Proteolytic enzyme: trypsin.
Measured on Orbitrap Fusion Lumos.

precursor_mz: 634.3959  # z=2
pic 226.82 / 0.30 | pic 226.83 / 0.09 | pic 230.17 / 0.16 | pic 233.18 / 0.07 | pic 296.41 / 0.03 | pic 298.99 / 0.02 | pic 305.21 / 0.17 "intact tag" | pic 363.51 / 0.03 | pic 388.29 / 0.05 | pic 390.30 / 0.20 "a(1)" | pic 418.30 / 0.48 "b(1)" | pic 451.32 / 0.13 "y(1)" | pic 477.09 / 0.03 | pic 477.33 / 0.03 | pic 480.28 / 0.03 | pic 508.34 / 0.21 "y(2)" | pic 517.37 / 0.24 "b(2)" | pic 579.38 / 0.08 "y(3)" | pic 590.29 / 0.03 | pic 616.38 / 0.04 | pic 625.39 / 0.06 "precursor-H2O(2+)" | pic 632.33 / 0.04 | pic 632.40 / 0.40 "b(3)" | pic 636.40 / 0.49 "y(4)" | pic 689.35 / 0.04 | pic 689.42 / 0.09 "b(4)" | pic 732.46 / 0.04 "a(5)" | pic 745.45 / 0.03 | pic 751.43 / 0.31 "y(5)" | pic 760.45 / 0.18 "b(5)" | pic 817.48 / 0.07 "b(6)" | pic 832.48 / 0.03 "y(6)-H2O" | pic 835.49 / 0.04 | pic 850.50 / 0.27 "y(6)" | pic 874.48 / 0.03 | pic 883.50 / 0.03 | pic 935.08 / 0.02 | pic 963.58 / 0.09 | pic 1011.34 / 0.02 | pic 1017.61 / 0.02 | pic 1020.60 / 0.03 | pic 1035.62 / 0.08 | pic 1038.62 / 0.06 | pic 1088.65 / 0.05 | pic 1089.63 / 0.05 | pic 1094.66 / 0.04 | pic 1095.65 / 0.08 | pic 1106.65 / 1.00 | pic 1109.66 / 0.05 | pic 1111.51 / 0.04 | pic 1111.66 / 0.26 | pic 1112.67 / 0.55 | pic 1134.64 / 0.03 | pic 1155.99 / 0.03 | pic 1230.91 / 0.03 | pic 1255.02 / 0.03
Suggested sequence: (tmtpro)-LVDGAGK(tmtpro) [99%]
Modifications: a TMTpro tag on the N-terminus and a TMTpro tag on K7 | Mass error: -1.6 ppm | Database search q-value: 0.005 | Organism: Bdellovibrio bacteriovorus | Precursor neutral mass: 1266.777 Da | Order not fixed by the main ion series: none